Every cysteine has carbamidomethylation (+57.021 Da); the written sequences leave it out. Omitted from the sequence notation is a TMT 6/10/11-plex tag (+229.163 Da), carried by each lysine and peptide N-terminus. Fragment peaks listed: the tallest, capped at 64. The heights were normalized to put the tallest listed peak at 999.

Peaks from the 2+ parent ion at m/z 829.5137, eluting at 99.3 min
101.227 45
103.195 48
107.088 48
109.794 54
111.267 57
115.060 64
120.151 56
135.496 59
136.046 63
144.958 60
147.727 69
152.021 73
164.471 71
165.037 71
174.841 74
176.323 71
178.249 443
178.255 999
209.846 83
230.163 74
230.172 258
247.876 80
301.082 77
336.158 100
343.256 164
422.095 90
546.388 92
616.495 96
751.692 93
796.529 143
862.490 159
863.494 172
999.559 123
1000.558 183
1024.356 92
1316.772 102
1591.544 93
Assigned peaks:
546.388	y3
796.529	y5
343.256	b1
862.490	b6
999.559	b7
230.172	tag ion
863.494	b6+i
Peptide: ILFSGDHILGK
Match confidence: fairly high, 90%
Calculated monoisotopic mass: 1656.9969 Da | Bonds covered: 4 of 10 | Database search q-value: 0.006 | Order not shown by the fragments: L2-D6, L9-K11

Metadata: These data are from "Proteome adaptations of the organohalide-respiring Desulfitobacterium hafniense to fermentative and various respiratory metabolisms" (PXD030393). Sample from Desulfitobacterium hafniense DCB-2. Experimental condition: strain: DCB-2; material: cells; extract: OFF-Gel peptide fraction; fraction: 09. enzyme=trypsin. Precursors were fragmented using HCD; instrument: Orbitrap Fusion Lumos.